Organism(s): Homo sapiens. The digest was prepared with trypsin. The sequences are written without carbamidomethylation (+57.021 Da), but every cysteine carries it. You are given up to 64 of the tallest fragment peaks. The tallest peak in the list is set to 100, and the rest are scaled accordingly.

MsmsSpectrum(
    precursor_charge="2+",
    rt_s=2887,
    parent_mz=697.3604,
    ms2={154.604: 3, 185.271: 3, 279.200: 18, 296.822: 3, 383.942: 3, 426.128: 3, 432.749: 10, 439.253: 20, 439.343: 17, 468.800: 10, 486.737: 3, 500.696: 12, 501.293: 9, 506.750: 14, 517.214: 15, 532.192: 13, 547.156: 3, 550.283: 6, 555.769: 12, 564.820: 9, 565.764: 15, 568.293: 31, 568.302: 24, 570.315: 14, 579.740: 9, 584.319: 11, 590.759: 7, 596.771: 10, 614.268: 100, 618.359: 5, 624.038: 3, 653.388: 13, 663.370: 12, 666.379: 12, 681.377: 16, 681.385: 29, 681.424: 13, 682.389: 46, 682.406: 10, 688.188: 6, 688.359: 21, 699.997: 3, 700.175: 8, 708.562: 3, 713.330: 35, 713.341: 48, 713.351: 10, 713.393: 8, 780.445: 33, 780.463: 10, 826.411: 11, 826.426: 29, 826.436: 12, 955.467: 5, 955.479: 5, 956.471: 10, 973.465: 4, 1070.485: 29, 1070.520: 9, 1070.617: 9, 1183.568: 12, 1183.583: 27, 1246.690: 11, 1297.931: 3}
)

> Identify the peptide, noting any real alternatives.
1. PLLDEIVPVY[Phospho]R	99%

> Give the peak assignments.
  517.214 y_3
  614.268 y_4
  713.341 y_5
  826.426 y_6
  955.467 y_7
  1070.485 y_8
  1183.583 y_9
  439.253 b_4
  568.302 b_5
  681.385 b_6
  780.445 b_7
  550.283 b_5-H2O
  663.370 b_6-H2O
  653.388 a_6
  688.359 parent-H2O++

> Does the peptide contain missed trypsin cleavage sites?
Zero missed sites.

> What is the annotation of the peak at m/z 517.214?
m/z: 517.214 | Ion: y_3 | Description: the last 3 residues (VYR), charge 1+

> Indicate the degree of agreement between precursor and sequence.
The m/z should be 697.3600 in theory, so the error is +0.6 ppm.

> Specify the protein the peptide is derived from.
Golgi resident protein GCP60 (ACBD3, Q9H3P7), residues 474 to 484.